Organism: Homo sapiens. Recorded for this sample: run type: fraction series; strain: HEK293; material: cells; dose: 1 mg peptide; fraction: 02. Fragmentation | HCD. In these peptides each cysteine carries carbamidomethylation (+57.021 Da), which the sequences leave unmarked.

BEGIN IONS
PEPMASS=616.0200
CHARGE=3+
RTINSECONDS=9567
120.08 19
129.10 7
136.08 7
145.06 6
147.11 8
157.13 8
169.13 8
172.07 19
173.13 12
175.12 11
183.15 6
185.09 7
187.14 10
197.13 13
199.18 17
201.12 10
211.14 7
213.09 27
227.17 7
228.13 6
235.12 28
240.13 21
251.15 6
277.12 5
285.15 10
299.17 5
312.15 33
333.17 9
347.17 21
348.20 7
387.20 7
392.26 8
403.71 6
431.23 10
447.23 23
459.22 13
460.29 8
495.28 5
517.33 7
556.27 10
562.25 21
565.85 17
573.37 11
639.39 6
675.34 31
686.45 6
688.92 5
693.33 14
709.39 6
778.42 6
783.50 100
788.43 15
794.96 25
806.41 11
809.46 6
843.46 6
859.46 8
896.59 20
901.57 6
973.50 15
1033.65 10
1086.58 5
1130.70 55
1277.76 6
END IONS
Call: [+43.0058]-TIPDVFPHLPLIAITR, firm
Chemical formula: C87H140N22O22 | Monoisotopic mass: 1845.0513 Da | Matched intensity: 47% | Protein: Lon protease homolog, mitochondrial (LONP1, P36776) | Location: 116-131 | Residues the ladder does not order: P3-D4, A13-T15
What each peak is:
immonium F 120.08
b1 145.06
y1 175.12
b2-H2O 240.13
int(PDV) 312.15
int(PHL) 348.20
y7++ 392.26
int(PDVF) 459.22
y4 460.29
y9++ 517.33
y10++ 565.85
y5 573.37
y11++ 639.39
y6 686.45
y12++ 688.92
int(PDVFPH) 693.33
y7 783.50
y14++ 794.96
y8 896.59
y9 1033.65
y10 1130.70
y11 1277.76